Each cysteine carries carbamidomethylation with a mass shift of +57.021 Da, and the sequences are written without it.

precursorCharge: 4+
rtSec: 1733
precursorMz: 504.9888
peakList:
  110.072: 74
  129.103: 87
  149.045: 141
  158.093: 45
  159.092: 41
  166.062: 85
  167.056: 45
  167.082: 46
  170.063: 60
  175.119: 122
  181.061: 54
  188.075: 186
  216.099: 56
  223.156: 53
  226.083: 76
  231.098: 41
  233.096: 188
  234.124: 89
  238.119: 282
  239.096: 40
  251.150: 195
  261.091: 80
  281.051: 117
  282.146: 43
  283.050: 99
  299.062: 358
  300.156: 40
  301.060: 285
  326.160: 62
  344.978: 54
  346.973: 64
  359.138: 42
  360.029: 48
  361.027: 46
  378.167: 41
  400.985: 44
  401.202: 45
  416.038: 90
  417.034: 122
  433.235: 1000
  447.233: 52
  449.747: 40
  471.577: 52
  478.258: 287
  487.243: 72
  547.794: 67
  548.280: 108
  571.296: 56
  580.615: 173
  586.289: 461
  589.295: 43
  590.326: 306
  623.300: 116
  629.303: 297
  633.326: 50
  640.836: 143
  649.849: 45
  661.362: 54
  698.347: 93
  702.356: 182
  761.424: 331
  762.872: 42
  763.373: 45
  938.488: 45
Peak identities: 175.119 y1 +R; 447.233 y4 +GQS; 548.280 y5 +T; 702.356 y7 +PG; 478.258 y9²⁺ +PR; 433.235 y11³⁺ +WR; 471.577 y12³⁺ +D; 586.289 y15³⁺ +NTE; 629.303 y16³⁺ +E; 261.091 b2 +ME; 158.093 y1-NH3; 938.488 y9-NH3; 547.794 y10-NH3²⁺; 640.836 y11-NH3²⁺; 698.347 y12-NH3²⁺; 762.872 y13-NH3²⁺; 233.096 a2; 216.099 internal NT; 231.098 internal TE; 159.092 imm(W); 763.373 y13-NH3²⁺+i
Likeliest peptide: MENTEDWRPRPGTGQSR - 99%
Modified residues: none
Chemical formula: C82H129N29O29S
Monoisotopic mass: 2015.9232 Da
Backbone bonds with an ion: 9 of 16
From protein: PDZ and LIM domain protein 7 (PDLIM7, Q9NR12)
Organism: Homo sapiens

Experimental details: Species: Homo sapiens. Fragment ions were generated by HCD.